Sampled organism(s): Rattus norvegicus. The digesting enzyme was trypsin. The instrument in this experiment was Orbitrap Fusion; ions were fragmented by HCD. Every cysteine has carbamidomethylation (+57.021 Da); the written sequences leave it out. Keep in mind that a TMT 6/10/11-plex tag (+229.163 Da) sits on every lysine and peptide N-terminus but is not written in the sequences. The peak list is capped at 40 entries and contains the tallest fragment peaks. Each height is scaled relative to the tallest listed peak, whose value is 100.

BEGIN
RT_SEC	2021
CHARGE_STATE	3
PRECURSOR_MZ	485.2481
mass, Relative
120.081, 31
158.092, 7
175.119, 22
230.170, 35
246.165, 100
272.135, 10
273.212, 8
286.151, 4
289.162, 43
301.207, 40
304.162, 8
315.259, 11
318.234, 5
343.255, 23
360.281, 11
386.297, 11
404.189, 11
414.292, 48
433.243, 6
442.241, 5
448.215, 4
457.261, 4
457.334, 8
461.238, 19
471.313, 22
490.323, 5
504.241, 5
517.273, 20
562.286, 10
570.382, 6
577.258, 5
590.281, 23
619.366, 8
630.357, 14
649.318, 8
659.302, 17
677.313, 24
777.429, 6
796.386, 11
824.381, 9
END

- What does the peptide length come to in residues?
  10 amino acid residues.

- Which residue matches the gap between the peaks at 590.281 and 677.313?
  The spacing comes out at 87.032. That corresponds to serine (S), residue mass 87.032.

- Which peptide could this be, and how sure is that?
  ACESFLLDNR
Probability correct: 0.99

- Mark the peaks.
  120.081 → immonium F
158.092 → y1-NH3
175.119 → y1
230.170 → cleaved tag
272.135 → y2-NH3
273.212 → a1
289.162 → y2
301.207 → b1
404.189 → y3
433.243 → a2
461.238 → b2
517.273 → y4
562.286 → a3
590.281 → b3
630.357 → y5
649.318 → a4
659.302 → b4-H2O
677.313 → b4
777.429 → y6
796.386 → a5
824.381 → b5